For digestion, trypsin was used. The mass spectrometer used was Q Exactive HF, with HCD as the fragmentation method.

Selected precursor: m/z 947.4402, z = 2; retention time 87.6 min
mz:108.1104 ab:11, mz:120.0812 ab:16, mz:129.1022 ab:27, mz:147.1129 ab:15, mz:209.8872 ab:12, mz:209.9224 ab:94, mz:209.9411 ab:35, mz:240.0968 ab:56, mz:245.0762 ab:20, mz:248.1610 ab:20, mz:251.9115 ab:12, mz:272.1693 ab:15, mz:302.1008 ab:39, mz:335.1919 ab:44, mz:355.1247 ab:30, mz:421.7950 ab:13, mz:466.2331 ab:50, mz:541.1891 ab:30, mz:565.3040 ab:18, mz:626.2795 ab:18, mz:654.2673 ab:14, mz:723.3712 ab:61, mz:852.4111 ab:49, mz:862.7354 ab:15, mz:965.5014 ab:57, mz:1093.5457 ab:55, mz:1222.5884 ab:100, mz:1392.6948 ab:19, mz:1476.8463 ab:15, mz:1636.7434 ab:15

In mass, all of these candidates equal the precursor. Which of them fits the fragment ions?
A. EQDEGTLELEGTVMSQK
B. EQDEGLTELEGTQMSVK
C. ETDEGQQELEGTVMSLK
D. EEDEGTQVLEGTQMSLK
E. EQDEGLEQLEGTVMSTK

E, that is, EQDEGLEQLEGTVMSTK. Tally of matched b and y ions: 3 for A, 4 for B, 1 for C, 1 for D and 12 for E.

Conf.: 99%
Annotated peaks: 129.10 y1-18, 147.11 y1, 240.10 b2-18, 245.08 internal DE, 248.16 y2, 335.19 y3, 355.12 b3-18, 466.23 y4, 541.19 b5-18, 565.30 y5, 654.27 b6-18, 723.37 y7, 852.41 y8, 965.50 y9, 1093.55 y10, 1222.59 y11, 1392.69 y13, 1636.74 y15